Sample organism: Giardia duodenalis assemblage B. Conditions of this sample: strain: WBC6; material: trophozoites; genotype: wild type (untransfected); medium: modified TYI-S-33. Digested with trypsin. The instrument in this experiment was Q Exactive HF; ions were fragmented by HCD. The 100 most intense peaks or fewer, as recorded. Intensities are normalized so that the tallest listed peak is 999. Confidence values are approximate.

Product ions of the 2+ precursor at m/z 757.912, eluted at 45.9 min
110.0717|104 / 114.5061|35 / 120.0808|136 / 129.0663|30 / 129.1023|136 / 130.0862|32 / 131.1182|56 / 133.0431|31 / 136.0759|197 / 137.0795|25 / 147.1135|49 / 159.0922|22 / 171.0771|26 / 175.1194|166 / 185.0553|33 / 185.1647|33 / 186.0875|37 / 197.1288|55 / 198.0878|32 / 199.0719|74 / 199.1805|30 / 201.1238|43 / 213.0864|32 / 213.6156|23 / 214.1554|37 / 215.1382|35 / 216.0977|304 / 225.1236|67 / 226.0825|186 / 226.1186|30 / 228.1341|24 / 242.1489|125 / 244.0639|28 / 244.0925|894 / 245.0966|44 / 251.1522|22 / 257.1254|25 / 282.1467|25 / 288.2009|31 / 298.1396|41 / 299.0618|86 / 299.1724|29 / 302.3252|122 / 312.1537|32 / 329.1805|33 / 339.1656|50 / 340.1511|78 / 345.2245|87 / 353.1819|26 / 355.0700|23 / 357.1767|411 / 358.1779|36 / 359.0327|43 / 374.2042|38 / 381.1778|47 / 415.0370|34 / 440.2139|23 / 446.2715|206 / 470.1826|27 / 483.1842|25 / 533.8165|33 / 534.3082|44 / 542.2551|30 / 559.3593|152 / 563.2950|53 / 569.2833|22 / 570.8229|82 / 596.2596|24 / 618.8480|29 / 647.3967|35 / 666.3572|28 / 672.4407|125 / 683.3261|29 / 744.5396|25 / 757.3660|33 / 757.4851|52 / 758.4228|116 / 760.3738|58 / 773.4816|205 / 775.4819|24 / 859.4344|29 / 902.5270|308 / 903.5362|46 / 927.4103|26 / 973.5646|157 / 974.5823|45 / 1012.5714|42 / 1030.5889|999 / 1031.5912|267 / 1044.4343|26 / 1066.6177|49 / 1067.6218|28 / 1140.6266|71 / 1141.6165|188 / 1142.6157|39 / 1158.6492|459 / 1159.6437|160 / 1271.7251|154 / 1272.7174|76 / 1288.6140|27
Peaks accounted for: y(1) +R at 175.1194, y(2) +L at 288.2009, y(3) +G at 345.2245, y(4) +T at 446.2715, y(5) +I at 559.3593, y(6) +L at 672.4407, y(7) +T at 773.4816, y(8) +E at 902.5270, y(9) +A at 973.5646, y(10) +G at 1030.5889, y(11) +Q at 1158.6492, y(12) +L at 1271.7251, b(2) +NE at 244.0925, b(3) +L at 357.1767, b(5) +QG at 542.2551, y(10)-H2O at 1012.5714, y(11)-H2O at 1140.6266, y(11)-NH3 at 1141.6165, y(11)-H2O++ at 570.8229, b(2)-H2O at 226.0825, b(3)-H2O at 339.1656, b(3)-NH3 at 340.1511, b(6)-NH3 at 596.2596, a(2) at 216.0977, a(3) at 329.1805, int GA at 129.0663, int QG at 186.0875, int TL-H2O at 197.1288, int LQ-CO at 214.1554, int TL at 215.1382, int LQ at 242.1489, int QGA at 257.1254, int LQG at 299.1724, b(2) isotope at 245.0966, b(3) isotope at 358.1779, y(8) isotope at 903.5362, y(10) isotope at 1031.5912, y(11)-NH3 isotope at 1142.6157, y(11) isotope at 1159.6437, y(12) isotope at 1272.7174
Top candidate: NELQGAETLITGLR (confidence 99%)
Monoisotopic mass: 1513.8100 Da
Share of listed intensity explained: 70%
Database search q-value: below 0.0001
From protein: Chromosome Segregation Family protein (QR46_2645, A0A132NTF7)
Location: 385-398
Protein's organism: Giardia duodenalis
Neutral mass: 1513.809 Da